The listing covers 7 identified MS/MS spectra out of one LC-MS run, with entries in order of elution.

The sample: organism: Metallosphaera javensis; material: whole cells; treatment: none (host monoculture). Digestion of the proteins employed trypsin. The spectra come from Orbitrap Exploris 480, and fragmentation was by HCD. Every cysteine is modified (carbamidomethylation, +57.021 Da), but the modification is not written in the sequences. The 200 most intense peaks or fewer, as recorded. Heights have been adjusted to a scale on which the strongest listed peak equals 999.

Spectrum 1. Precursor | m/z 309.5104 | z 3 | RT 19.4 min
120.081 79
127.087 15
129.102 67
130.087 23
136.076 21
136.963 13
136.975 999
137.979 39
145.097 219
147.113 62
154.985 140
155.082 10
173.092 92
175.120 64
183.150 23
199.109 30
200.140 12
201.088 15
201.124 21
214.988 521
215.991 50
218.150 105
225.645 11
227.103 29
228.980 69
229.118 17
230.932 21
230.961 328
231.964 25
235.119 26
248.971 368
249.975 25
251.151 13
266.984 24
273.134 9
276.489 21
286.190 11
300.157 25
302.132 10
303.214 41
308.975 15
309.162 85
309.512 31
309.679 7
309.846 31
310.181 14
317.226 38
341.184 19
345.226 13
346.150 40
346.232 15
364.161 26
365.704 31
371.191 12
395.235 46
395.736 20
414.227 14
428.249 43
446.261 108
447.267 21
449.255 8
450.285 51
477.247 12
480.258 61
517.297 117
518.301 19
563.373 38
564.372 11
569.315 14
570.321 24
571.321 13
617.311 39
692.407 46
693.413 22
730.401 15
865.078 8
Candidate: HPELFKR (high, 90%)
Explained intensity: 13%
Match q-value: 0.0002
Identified fragments: 120.081 = imm(F); 175.120 = y1; 225.645 = y3(2+); 235.119 = b2; 286.190 = y2-17; 303.214 = y2; 309.512 = parent(3+); 309.846 = parent(3+) 13C; 310.181 = parent(3+) 13C2; 346.150 = b3-18; 364.161 = b3; 395.235 = y6(2+); 395.736 = y6(2+) 13C; 449.255 = a4; 450.285 = y3; 477.247 = b4; 563.373 = y4; 564.372 = y4 13C; 692.407 = y5; 693.413 = y5 13C

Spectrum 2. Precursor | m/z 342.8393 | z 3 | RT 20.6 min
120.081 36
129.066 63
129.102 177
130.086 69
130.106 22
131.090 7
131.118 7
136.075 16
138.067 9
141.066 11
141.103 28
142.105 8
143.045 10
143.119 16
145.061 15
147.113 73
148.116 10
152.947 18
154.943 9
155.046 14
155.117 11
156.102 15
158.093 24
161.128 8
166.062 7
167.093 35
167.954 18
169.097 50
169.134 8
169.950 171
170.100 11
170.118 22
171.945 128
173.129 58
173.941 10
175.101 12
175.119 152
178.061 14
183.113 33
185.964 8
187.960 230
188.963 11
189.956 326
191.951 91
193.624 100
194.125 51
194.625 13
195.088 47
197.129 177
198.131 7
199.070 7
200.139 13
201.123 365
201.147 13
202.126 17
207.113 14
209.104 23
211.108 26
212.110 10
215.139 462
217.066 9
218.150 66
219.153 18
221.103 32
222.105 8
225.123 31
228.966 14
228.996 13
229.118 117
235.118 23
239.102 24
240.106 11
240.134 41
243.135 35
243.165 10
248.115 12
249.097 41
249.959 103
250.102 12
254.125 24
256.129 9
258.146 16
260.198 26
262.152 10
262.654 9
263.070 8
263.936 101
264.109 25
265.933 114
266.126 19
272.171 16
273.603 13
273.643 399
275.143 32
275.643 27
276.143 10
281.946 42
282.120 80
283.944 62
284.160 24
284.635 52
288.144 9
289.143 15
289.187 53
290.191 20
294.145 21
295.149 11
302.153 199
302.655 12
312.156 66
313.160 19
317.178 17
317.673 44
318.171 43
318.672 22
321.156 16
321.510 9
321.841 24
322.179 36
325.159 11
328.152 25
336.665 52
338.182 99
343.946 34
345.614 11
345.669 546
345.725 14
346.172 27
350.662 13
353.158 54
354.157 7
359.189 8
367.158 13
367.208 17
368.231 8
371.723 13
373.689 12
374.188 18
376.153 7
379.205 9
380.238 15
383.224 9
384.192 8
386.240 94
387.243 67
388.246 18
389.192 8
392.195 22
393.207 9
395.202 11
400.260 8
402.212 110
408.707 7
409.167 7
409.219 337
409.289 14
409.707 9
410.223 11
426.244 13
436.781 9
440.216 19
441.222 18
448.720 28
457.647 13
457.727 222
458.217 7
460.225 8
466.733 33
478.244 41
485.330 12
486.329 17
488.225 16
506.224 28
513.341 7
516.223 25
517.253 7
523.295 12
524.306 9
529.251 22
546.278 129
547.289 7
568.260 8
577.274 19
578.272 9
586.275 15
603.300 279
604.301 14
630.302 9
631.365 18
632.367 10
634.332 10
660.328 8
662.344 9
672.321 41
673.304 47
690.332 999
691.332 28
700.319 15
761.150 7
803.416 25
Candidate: M[+15.9949]DLQHPAAK (high, 90%)
Explained intensity: 14%
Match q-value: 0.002
Identified fragments: 129.102 = y1-18; 130.086 = y1-17; 130.106 = y1-18 13C; 131.090 = y1-17 13C; 147.113 = y1; 148.116 = y1 13C; 193.624 = y4(2+); 194.125 = y4(2+) 13C; 194.625 = y4(2+) 13C2; 199.070 = b2-64; 200.139 = y2-18; 201.123 = y2-17; 202.126 = y2-17 13C; 218.150 = y2; 219.153 = y2 13C; 262.152 = y5(2+); 263.070 = b2; 289.187 = y3; 290.191 = y3 13C; 312.156 = b3-64; 313.160 = b3-64 13C; 317.673 = y6-17(2+); 368.231 = y4-18; 376.153 = b3; 386.240 = y4; 440.216 = b4-64; 523.295 = y5; 577.274 = b5-64; 578.272 = b5-64 13C; 634.332 = y6-17

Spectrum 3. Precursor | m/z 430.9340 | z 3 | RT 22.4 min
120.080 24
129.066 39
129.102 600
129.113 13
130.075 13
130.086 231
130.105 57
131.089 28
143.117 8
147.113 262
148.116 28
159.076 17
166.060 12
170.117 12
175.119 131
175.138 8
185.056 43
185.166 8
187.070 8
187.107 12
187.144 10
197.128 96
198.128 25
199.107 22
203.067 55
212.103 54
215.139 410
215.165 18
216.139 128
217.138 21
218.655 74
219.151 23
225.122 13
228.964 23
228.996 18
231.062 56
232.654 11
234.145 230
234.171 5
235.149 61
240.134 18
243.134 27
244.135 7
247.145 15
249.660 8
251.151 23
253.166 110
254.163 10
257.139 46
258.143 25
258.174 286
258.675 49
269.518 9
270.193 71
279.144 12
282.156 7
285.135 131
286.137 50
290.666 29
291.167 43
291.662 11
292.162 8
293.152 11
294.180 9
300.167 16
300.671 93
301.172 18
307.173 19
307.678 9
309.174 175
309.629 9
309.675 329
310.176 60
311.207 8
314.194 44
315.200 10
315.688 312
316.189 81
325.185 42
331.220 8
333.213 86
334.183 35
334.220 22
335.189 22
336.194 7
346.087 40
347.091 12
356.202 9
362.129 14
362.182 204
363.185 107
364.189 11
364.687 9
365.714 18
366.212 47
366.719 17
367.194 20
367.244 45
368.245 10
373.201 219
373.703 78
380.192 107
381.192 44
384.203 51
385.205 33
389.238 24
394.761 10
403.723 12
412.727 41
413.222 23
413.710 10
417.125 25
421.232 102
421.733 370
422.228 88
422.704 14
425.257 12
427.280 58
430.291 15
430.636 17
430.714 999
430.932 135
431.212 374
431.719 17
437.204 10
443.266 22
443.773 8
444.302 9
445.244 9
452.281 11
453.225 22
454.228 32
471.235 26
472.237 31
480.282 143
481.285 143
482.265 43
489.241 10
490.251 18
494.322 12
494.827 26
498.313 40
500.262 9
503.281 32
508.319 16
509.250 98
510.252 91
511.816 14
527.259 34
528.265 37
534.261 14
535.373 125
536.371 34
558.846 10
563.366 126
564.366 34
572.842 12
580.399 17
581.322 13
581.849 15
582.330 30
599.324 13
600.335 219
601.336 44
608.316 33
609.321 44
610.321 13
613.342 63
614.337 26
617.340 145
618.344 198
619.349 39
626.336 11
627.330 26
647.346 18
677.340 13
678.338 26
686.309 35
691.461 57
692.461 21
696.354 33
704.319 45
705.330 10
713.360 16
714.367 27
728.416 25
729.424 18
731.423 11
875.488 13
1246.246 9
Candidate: IRPPVKPNLEK (very high, 99%)
Explained intensity: 23%
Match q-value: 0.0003
Identified fragments: 129.102 = y1-18; 129.113 = imm(R); 130.086 = y1-17; 131.089 = y1-17 13C; 147.113 = y1; 148.116 = y1 13C; 175.119 = b3-18(2+); 232.654 = b4(2+); 253.166 = b2-17; 258.143 = y2-18; 270.193 = b2; 291.662 = y5-18(2+); 292.162 = y5-18(2+) 13C; 300.671 = y5(2+); 301.172 = y5(2+) 13C; 356.202 = y6-17(2+); 367.244 = b3; 368.245 = b3 13C; 389.238 = y3; 394.761 = b7(2+); 425.257 = parent-17(3+); 430.932 = parent(3+); 443.266 = b8-17(2+); 503.281 = y4; 508.319 = b9(2+); 535.373 = a5; 536.371 = a5 13C; 563.366 = b5; 564.366 = b5 13C; 572.842 = b10(2+); 582.330 = y5-18; 600.335 = y5; 601.336 = y5 13C; 691.461 = b6; 692.461 = b6 13C
Probably mixed in: EIHFVSK (2+, m/z 430.24): 234.145 = y2; 243.134 = b2; 333.213 = y3; 380.192 = b3; 480.282 = y4; 527.259 = b4; 617.340 = y5; 713.360 = b6

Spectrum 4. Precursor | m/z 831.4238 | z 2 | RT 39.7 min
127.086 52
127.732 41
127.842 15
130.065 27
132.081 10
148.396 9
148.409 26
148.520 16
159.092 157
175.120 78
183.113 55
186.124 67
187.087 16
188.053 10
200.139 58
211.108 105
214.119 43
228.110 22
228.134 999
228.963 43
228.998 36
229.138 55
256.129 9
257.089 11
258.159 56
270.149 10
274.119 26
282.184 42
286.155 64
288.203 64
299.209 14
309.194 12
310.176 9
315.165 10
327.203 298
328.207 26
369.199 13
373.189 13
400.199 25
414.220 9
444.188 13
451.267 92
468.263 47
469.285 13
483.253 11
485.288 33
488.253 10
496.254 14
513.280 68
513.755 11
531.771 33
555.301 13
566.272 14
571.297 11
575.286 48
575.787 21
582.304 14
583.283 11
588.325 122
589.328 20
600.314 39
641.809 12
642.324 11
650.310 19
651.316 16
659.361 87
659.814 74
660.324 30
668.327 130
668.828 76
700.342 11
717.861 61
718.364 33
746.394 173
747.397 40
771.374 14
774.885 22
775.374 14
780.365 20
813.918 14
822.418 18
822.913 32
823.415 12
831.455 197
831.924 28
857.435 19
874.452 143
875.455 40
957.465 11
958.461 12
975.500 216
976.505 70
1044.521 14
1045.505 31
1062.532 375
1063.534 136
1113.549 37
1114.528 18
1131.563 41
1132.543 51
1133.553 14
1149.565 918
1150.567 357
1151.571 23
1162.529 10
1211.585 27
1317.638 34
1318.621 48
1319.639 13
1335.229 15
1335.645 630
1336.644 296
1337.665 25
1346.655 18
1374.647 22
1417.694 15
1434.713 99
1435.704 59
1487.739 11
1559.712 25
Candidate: LNVWSSTQSAHYLR (very high, 99%)
Explained intensity: 86%
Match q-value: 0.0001
Identified fragments: 159.092 = imm(W); 175.120 = y1; 186.124 = int NV-28; 200.139 = a2; 211.108 = b2-17; 214.119 = int NV; 228.134 = b2; 229.138 = b2 13C; 258.159 = int VW-28; 274.119 = int WS; 286.155 = int VW; 288.203 = y2; 299.209 = a3; 309.194 = b3-18; 310.176 = b3-17; 327.203 = b3; 328.207 = b3 13C; 373.189 = int VWS; 400.199 = int NVW; 451.267 = y3; 485.288 = a4; 488.253 = y8(2+); 496.254 = b4-17; 513.280 = b4; 531.771 = y9(2+); 571.297 = y4-17; 575.286 = y10(2+); 575.787 = y10(2+) 13C; 582.304 = b5-18; 583.283 = b5-17; 588.325 = y4; 589.328 = y4 13C; 600.314 = b5; 659.361 = y5; 659.814 = y11-17(2+); 668.327 = y11(2+); 668.828 = y11(2+) 13C; 717.861 = y12(2+); 718.364 = y12(2+) 13C; 746.394 = y6; 747.397 = y6 13C; 771.374 = b7-17; 774.885 = y13(2+); 822.418 = parent-18(2+); 822.913 = parent-17(2+); 823.415 = parent-17(2+) 13C; 857.435 = y7-17; 874.452 = y7; 875.455 = y7 13C; 975.500 = y8; 976.505 = y8 13C; 1044.521 = y9-18; 1045.505 = y9-17; 1062.532 = y9; 1063.534 = y9 13C; 1131.563 = y10-18; 1132.543 = y10-17; 1133.553 = y10-17 13C; 1149.565 = y10; 1150.567 = y10 13C; 1151.571 = y10 13C2; 1211.585 = b11; 1317.638 = y11-18; 1318.621 = y11-17; 1335.645 = y11; 1336.644 = y11 13C; 1346.655 = a12; 1374.647 = b12; 1417.694 = y12-17; 1434.713 = y12; 1435.704 = y12 13C; 1487.739 = b13

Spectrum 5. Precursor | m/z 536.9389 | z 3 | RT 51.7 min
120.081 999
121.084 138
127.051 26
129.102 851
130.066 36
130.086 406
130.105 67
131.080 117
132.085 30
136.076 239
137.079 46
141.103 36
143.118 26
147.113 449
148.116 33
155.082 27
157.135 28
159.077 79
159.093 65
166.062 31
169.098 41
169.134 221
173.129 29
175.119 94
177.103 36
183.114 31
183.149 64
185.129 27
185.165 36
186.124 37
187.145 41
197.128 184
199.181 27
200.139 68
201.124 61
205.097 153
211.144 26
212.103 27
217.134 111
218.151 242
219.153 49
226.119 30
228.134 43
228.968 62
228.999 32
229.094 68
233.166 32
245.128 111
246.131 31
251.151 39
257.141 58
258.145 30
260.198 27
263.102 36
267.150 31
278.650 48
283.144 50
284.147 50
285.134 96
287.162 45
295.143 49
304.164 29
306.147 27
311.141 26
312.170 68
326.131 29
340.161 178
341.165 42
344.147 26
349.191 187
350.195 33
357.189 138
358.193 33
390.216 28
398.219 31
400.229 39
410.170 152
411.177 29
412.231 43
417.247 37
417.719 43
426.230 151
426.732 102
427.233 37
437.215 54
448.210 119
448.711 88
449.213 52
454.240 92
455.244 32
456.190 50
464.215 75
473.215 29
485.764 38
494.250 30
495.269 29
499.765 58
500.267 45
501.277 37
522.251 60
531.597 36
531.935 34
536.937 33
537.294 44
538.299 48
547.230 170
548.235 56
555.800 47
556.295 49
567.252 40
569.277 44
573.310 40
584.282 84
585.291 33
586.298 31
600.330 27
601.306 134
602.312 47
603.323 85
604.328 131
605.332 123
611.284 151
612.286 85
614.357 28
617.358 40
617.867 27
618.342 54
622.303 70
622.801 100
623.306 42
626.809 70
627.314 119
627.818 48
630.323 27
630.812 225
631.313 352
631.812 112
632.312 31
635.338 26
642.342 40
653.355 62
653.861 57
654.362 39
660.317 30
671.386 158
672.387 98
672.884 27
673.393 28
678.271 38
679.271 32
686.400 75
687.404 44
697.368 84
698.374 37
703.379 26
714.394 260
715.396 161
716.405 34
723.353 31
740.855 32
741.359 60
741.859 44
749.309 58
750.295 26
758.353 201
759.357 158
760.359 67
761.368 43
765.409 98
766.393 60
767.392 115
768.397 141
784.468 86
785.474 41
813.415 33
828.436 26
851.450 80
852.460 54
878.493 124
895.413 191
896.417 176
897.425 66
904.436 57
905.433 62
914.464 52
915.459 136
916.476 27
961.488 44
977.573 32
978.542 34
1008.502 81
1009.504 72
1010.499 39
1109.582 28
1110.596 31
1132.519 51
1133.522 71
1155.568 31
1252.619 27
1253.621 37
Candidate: KGGNPFIHFFDMAK (very high, 99%)
Explained intensity: 59%
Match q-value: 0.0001
Identified fragments: 120.081 = imm(F); 121.084 = imm(F) 13C; 129.102 = y1-18; 130.086 = y1-17; 130.105 = y1-18 13C; 147.113 = y1; 148.116 = y1 13C; 169.098 = b2-17; 186.124 = b2; 200.139 = y2-18; 201.124 = y2-17; 212.103 = int NP; 217.134 = int PF-28; 218.151 = y2; 219.153 = y2 13C; 226.119 = b3-17; 229.094 = int GGN; 245.128 = int PF; 246.131 = int PF 13C; 251.151 = int IH; 257.141 = int HF-28; 263.102 = int FD; 267.150 = int FF-28; 285.134 = int HF; 295.143 = int FF; 306.147 = y5(2+); 340.161 = b4-17; 341.165 = b4-17 13C; 349.191 = y3; 350.195 = y3 13C; 357.189 = b4; 358.193 = b4 13C; 398.219 = int FIH; 410.170 = int FFD; 411.177 = int FFD 13C; 417.719 = b8-17(2+); 426.230 = b8(2+); 426.732 = b8(2+) 13C; 427.233 = b8(2+) 13C2; 437.215 = b5-17; 448.210 = y7(2+); 448.711 = y7(2+) 13C; 449.213 = y7(2+) 13C2; 454.240 = b5; 455.244 = b5 13C; 464.215 = y4; 495.269 = int PFIH; 499.765 = b9(2+); 500.267 = b9(2+) 13C; 536.937 = parent(3+); 547.230 = int HFFD; 548.235 = int HFFD 13C; 569.277 = y9-18(2+); 584.282 = b6-17; 601.306 = b6; 602.312 = b6 13C; 611.284 = y5; 612.286 = y5 13C; 622.303 = b11-17(2+); 622.801 = b11-17(2+) 13C; 623.306 = b11-17(2+) 13C2; 626.809 = y10(2+); 630.812 = b11(2+); 642.342 = int PFIHF; 686.400 = a7; 687.404 = a7 13C; 697.368 = b7-17; 698.374 = b7-17 13C; 714.394 = b7; 715.396 = b7 13C; 716.405 = b7 13C2; 740.855 = y13(2+); 758.353 = y6; 759.357 = y6 13C; 760.359 = y6 13C2; 761.368 = y6 13C3; 851.450 = b8; 852.460 = b8 13C; 895.413 = y7; 896.417 = y7 13C; 897.425 = y7 13C2; 1008.502 = y8; 1009.504 = y8 13C; 1010.499 = y8 13C2; 1155.568 = y9; 1252.619 = y10; 1253.621 = y10 13C
Probably mixed in: FGVPVMGHIGLTPQR (3+, m/z 536.96): 175.119 = y1; 205.097 = b2; 304.164 = b3; 400.229 = y3; 501.277 = y4; 671.386 = y6; 784.468 = y7; 978.542 = y9; 1109.582 = y10

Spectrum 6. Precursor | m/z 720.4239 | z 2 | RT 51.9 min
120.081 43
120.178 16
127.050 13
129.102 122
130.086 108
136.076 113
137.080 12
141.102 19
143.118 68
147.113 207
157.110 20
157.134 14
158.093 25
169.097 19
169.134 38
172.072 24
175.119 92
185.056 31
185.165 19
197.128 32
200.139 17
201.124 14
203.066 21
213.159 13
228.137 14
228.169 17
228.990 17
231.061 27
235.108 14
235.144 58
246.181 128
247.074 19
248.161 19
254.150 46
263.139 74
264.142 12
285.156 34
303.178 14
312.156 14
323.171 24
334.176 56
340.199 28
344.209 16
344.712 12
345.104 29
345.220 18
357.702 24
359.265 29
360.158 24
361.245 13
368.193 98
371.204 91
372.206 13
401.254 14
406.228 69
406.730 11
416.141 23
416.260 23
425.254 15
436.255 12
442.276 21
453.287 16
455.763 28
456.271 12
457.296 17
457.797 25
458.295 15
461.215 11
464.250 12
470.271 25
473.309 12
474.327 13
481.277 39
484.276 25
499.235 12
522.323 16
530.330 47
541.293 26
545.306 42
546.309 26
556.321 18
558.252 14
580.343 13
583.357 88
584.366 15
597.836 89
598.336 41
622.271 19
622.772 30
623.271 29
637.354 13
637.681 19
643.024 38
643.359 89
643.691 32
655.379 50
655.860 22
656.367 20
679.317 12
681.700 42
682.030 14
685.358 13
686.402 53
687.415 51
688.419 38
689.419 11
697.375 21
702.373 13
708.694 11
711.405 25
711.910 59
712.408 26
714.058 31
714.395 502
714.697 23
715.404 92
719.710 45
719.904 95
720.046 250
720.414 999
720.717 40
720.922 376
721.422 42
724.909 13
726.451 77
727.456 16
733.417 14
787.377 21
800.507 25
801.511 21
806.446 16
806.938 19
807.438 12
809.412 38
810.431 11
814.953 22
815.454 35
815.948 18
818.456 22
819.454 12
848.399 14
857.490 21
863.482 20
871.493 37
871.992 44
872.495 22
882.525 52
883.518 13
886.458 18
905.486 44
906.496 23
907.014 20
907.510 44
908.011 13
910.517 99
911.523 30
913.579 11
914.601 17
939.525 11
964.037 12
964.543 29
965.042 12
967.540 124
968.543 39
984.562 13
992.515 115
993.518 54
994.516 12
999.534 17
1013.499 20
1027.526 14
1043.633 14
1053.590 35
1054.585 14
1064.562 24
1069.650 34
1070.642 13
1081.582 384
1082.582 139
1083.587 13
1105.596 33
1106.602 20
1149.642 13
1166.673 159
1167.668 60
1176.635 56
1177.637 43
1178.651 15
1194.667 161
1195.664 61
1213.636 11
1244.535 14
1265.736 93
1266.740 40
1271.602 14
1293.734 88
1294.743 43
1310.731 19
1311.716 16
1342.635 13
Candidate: RVDVLMPVGNLVK (very high, 99%)
Explained intensity: 45%
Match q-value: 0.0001
Identified fragments: 129.102 = y1-18; 130.086 = y1-17; 147.113 = y1; 169.134 = int PV-28; 172.072 = int GN; 185.165 = int VL-28; 197.128 = int PV; 213.159 = int VL; 228.169 = y2-18; 246.181 = y2; 254.150 = int PVG; 285.156 = int GNL; 357.702 = b6(2+); 359.265 = y3; 368.193 = int PVGN; 371.204 = b3; 372.206 = b3 13C; 406.228 = b7(2+); 406.730 = b7(2+) 13C; 455.763 = b8(2+); 470.271 = b4; 473.309 = y4; 481.277 = int PVGNL; 484.276 = b9(2+); 530.330 = y5; 541.293 = b10(2+); 580.343 = int PVGNLV; 583.357 = b5; 584.366 = b5 13C; 597.836 = b11(2+); 598.336 = b11(2+) 13C; 686.402 = a6; 697.375 = b6-17; 711.910 = parent-17(2+); 712.408 = parent-17(2+) 13C; 714.395 = b6; 715.404 = b6 13C; 726.451 = y7; 727.456 = y7 13C; 857.490 = y8; 882.525 = a8; 910.517 = b8; 911.523 = b8 13C; 967.540 = b9; 968.543 = b9 13C; 1053.590 = a10; 1054.585 = a10 13C; 1064.562 = b10-17; 1069.650 = y10; 1081.582 = b10; 1082.582 = b10 13C; 1083.587 = b10 13C2; 1166.673 = a11; 1167.668 = a11 13C; 1194.667 = b11; 1195.664 = b11 13C; 1265.736 = y12-18; 1266.740 = y12-18 13C; 1293.734 = b12; 1294.743 = b12 13C
Probably mixed in: VYALSSYVNPGIR (2+, m/z 719.89): 175.119 = y1; 263.139 = b2; 334.176 = b3; 442.276 = y4; 556.321 = y5; 818.456 = y7; 905.486 = y8; 992.515 = y9; 1105.596 = y10; 1176.635 = y11

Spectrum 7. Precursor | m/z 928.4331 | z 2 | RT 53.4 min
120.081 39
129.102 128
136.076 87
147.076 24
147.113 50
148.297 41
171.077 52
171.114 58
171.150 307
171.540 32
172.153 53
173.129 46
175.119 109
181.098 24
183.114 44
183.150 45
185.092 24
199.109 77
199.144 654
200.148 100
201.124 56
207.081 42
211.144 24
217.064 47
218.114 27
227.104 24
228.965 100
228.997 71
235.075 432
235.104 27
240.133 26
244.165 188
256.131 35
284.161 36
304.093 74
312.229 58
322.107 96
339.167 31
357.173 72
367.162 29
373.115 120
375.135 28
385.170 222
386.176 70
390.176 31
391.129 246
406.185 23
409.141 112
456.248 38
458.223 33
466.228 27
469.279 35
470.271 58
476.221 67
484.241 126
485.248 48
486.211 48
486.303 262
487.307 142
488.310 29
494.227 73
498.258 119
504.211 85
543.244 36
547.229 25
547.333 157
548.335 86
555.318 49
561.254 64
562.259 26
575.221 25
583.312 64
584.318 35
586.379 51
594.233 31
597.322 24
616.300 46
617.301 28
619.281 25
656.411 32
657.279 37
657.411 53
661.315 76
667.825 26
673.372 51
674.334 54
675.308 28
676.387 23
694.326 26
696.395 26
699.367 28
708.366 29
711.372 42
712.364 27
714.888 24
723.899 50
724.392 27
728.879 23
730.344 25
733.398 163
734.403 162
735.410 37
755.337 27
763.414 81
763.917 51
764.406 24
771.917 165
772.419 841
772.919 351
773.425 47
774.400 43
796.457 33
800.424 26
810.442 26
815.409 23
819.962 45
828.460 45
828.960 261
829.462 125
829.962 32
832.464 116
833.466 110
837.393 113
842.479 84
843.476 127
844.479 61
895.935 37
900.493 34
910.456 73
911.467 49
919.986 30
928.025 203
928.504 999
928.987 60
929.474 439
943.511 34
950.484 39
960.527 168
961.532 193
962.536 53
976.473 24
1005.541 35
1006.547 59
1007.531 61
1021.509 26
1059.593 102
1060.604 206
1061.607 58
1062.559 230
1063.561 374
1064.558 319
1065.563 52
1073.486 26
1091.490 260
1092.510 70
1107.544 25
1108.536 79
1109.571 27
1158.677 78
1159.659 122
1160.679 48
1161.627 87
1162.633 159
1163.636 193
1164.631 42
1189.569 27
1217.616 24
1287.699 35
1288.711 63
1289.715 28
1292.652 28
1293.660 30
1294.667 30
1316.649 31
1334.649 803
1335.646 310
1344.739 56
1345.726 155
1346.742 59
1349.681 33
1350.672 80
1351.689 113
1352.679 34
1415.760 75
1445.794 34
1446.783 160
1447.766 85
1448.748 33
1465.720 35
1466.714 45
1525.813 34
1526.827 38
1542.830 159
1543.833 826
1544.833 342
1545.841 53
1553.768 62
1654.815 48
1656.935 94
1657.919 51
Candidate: M[+15.9949]SSSIPESAIYLSDDPK (very high, 99%)
Explained intensity: 19%
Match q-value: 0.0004
Identified fragments: 129.102 = y1-18; 136.076 = imm(Y); 147.113 = y1; 171.077 = b2-64; 207.081 = a2; 217.064 = b2-18; 235.075 = b2; 244.165 = y2; 304.093 = b3-18; 322.107 = b3; 385.170 = int PESA; 386.176 = int PESA 13C; 391.129 = b4-18; 409.141 = b4; 458.223 = b5-64; 498.258 = int PESAI; 504.211 = b5-18; 543.244 = y5-18; 561.254 = y5; 562.259 = y5 13C; 619.281 = b6; 661.315 = int PESAIY; 667.825 = y12(2+); 674.334 = y6; 837.393 = y7; 950.484 = y8; 1316.649 = y12-18; 1334.649 = y12; 1335.646 = y12 13C
Probably mixed in: VVLPTGEVVQVGEPFRK (2+, m/z 927.53): 199.144 = b2; 312.229 = b3; 547.333 = y4; 696.395 = b7; 733.398 = y6; 832.464 = y7; 960.527 = y8; 1059.593 = y9; 1287.699 = y11; 1542.830 = y14